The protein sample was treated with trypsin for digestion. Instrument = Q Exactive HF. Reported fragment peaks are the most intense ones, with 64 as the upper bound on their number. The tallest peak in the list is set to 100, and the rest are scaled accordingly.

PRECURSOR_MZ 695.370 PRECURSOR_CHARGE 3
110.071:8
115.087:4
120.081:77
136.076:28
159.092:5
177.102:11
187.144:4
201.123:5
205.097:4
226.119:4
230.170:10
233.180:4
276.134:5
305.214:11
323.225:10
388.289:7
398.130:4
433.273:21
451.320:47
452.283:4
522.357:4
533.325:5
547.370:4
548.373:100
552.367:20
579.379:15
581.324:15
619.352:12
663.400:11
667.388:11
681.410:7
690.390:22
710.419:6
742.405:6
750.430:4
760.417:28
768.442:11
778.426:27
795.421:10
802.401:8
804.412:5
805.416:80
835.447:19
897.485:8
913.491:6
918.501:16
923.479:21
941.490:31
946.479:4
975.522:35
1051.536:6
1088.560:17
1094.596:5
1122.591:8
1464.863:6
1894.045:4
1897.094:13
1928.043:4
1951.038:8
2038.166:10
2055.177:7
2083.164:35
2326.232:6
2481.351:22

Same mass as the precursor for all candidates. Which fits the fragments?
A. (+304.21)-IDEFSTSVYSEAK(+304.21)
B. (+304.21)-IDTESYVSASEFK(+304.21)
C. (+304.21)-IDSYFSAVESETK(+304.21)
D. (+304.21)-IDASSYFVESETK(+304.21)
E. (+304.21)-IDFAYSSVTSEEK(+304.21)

Candidate D: (+304.21)-IDASSYFVESETK(+304.21).

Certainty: almost certain, 99%
Interpreted peaks:
m/z 451.320: y1
m/z 552.367: y2
m/z 681.410: y3
m/z 768.442: y4
m/z 897.485: y5
m/z 533.325: b2
m/z 778.426: b5
m/z 941.490: b6
m/z 1088.560: b7
m/z 663.400: y3-H2O
m/z 750.430: y4-H2O
m/z 760.417: b5-H2O
m/z 923.479: b6-H2O
m/z 913.491: a6
m/z 120.081: Imm-F
m/z 136.076: Imm-Y
m/z 305.214: whole tag